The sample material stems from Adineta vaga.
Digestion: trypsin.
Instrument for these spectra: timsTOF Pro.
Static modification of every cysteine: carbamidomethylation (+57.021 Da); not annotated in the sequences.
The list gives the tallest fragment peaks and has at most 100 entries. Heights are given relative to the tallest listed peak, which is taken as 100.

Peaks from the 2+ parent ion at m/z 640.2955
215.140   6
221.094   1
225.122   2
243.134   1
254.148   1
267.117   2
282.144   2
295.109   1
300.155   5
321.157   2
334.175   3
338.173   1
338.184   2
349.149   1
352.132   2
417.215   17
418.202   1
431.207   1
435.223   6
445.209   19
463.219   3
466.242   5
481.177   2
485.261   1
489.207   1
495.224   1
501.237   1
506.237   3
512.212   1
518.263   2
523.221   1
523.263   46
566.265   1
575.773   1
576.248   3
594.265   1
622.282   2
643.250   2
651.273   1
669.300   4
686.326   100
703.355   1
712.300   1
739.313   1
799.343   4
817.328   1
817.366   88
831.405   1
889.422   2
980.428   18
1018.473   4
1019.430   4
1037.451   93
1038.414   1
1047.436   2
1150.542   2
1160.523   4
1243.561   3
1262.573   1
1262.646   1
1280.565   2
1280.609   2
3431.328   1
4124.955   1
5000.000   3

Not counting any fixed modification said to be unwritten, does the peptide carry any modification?
Yes, list oxidation on M5.

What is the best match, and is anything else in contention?
* EIGFM(ox)YGQYR (0.99)

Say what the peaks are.
ion	m/z
a(2)	215.140
int(YG)	221.094
b(2)-H2O	225.122
b(2)	243.134
b(3)-H2O	282.144
b(3)	300.155
y(2)-NH3	321.157
y(2)	338.184
int(YGQ)	349.149
int(GFM(ox))	352.132
y(3)	466.242
y(4)-NH3	506.237
int(YGQY)	512.212
y(4)	523.263
a(5)	566.265
y(9)++	575.773
b(5)-H2O	576.248
b(5)	594.265
y(5)-NH3	669.300
y(5)	686.326
b(6)-H2O	739.313
y(7)	980.428
y(8)	1037.451
y(9)	1150.542